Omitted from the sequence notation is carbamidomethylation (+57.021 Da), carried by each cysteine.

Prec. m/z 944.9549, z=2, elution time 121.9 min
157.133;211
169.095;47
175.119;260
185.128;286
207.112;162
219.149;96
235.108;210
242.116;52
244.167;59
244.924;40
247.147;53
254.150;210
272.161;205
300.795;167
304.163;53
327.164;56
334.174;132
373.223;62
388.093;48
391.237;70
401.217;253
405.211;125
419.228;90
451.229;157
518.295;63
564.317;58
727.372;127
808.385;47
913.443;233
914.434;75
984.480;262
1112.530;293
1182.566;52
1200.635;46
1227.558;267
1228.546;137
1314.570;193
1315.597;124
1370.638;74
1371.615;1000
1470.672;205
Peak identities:
y1: 175.119
y2: 304.163
y3: 451.229
y4: 564.317
y5: 727.372
y7: 913.443
y8: 984.480
y9: 1112.530
y10: 1227.558
y11: 1314.570
y12: 1371.615
y13: 1470.672
b2: 185.128
b3: 272.161
b4: 419.228
b5: 518.295
b3-18: 254.150
b4-18: 401.217
a2: 157.133
a3: 244.167
a4: 391.237
int SF-28: 207.112
int SF: 235.108
int SFV: 334.174
ID: AISFVGSN[+0.9840]QAGEYIFER (0.95)
Mods: deamidation on N8
Molecular formula: C85H125N21O28
Precursor mass error: -2.7 ppm
Intensity explained: 80%
Backbone bonds with an ion: 14 of 16
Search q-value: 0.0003
Source protein: Methylmalonate-semialdehyde/malonate-semialdehyde dehydrogenase [acylating], mitochondrial (Aldh6a1, Q02253)
Residues: 256-272
Protein's organism: Rattus norvegicus
Neutral mass: 1887.895 Da

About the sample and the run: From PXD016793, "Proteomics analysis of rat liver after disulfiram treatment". The material is from Rattus norvegicus. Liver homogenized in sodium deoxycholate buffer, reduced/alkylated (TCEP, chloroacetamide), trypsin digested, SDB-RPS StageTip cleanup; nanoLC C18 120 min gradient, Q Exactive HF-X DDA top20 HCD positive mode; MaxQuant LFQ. Conditions of this sample: strain: Sprague-Dawley; material: liver; treatment: none (standard diet alone); dose: 0 mg/kg body weight; medium: standard diet; time: 12 weeks. Cleaved with trypsin. For these spectra the fragmentation method was HCD.